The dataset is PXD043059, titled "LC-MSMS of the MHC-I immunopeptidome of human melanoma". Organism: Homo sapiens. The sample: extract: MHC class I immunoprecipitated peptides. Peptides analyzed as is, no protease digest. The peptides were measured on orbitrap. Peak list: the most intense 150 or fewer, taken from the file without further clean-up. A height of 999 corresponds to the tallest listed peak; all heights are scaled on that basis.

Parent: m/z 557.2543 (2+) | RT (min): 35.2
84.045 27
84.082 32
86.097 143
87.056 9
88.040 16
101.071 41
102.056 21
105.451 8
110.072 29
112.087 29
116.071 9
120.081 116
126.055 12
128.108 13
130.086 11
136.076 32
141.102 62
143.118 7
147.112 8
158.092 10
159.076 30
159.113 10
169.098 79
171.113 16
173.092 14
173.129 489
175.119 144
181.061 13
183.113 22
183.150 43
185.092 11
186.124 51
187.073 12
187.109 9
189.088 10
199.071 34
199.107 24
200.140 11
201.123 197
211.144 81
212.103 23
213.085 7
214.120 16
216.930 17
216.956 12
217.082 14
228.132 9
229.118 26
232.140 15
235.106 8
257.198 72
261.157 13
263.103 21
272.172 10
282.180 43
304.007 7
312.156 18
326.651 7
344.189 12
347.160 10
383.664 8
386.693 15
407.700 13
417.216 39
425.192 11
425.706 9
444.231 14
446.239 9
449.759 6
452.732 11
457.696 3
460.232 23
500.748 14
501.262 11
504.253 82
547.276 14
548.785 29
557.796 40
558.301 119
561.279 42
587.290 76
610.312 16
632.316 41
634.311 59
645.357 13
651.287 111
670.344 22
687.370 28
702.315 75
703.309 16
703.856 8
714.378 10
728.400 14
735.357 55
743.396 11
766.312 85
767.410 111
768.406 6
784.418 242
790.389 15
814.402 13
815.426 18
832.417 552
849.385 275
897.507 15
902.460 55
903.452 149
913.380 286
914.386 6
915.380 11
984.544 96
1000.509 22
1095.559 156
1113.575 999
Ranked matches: {"TVFDM(+15.99)SGQGR": "confident"}
Mods: oxidation on M5
Mass error: +1.8 ppm
Bond coverage: 7 of 9
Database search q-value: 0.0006
Protein: ADP-ribosylation factor-like protein 6 (ARL6, Q9H0F7)
Ion assignments:
| m/z | ion |
|---|---|
| 173.129 | a2 |
| 913.380 | y8 |
| 849.385 | y8-CH4SO |
| 201.123 | b2 |
| 175.119 | y1 |
| 120.081 | immonium F |
| 651.287 | y6 |
| 766.312 | y7 |
| 504.253 | y5 |
| 587.290 | y6-CH4SO |
| 702.315 | y7-CH4SO |
| 101.071 | immonium Q |
| 417.216 | y4 |
| 112.087 | immonium R-NH3 |
| 84.045 | immonium Q-NH3 |
| 183.113 | b2-H2O |
| 88.040 | immonium D |
| 232.140 | y2 |
| 158.092 | y1-NH3 |
| 383.664 | y7^2+ |
| 914.386 | y8 isotope |